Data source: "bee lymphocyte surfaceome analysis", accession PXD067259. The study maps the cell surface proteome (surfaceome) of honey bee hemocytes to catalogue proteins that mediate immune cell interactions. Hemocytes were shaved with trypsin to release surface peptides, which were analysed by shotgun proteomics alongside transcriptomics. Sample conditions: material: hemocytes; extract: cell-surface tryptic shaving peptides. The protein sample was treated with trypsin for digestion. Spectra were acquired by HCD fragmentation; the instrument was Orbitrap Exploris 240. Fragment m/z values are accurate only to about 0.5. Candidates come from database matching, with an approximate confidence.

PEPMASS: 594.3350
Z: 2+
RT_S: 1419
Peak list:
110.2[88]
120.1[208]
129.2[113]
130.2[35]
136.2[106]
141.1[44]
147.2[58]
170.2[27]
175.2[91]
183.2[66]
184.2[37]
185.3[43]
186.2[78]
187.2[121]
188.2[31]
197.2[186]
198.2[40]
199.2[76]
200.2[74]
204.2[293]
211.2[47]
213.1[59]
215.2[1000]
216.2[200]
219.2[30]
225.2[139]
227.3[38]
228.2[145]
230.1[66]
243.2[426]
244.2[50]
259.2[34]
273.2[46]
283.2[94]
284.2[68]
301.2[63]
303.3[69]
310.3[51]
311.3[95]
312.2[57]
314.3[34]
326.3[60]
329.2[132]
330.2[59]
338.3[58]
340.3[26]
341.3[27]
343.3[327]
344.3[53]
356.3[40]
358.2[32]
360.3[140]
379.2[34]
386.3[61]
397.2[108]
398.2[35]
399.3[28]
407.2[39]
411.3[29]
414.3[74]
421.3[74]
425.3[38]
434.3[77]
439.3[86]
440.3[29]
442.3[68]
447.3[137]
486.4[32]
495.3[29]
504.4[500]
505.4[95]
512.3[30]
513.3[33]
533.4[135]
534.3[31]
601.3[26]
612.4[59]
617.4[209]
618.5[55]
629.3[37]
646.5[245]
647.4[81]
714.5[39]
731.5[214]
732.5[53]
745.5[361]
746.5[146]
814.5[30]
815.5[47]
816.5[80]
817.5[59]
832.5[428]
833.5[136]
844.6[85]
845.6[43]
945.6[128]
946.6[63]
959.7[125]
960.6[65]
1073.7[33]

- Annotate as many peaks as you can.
  y1 +K at 147.2; y2 +G at 204.2; y3 +V at 303.3; y4 +G at 360.3; y5 +S at 447.3; y6 +G at 504.4; y7 +I at 617.4; y8 +N at 731.5; y9 +T at 832.5; y10 +I at 945.6; b2 +EL at 243.2; b3 +I at 356.3; y1-H2O at 129.2; y2-H2O at 186.2; y2-NH3 at 187.2; y4-NH3 at 343.3; y6-H2O at 486.4; y8-NH3 at 714.5; y9-H2O at 814.5; y9-NH3 at 815.5; b2-H2O at 225.2; b3-H2O at 338.3; b4-H2O at 439.3; a2 at 215.2; y6 13C at 505.4; y7 13C at 618.5; y8 13C at 732.5; y9 13C at 833.5; y10 13C at 946.6

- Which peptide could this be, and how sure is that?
  ELITNIGSGVGK
Match confidence: 0.99

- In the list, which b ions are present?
  b2 and b3.

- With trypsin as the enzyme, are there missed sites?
  No missed cleavages.